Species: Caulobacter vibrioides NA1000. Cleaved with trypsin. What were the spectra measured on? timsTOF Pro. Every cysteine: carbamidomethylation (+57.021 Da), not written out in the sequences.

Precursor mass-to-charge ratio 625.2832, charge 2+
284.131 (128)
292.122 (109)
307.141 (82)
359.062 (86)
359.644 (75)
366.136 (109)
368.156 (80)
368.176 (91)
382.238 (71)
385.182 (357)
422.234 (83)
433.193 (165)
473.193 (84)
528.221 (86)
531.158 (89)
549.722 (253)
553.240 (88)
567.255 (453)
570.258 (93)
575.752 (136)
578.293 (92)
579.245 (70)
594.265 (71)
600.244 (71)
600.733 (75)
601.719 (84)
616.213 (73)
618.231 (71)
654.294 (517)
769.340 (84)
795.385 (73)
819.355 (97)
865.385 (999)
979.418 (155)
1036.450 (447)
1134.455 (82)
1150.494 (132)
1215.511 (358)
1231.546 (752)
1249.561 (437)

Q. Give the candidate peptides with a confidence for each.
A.
- VNGNPNSPYCK | 99%

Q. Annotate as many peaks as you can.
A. 307.141 y2+ | 368.156 b4-NH3+ | 385.182 b4+ | 433.193 y7++ | 567.255 y4+ | 575.752 y10++ | 579.245 b6-NH3+ | 654.294 y5+ | 865.385 y7+ | 979.418 y8+ | 1036.450 y9+ | 1150.494 y10+ | 1249.561 precursor+

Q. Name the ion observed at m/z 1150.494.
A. For m/z 1150.494, the assignment is y10+: the last 10 residues (NGNPNSPYCK), charge 1+.

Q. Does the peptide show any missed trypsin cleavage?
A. No missed cleavages.

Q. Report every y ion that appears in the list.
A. y2, y4, y5, y7, y8, y9 and y10.

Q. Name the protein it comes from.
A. TonB-dependent receptor (CCNA_02910, A0A0H3CBS1), residues 772 to 782.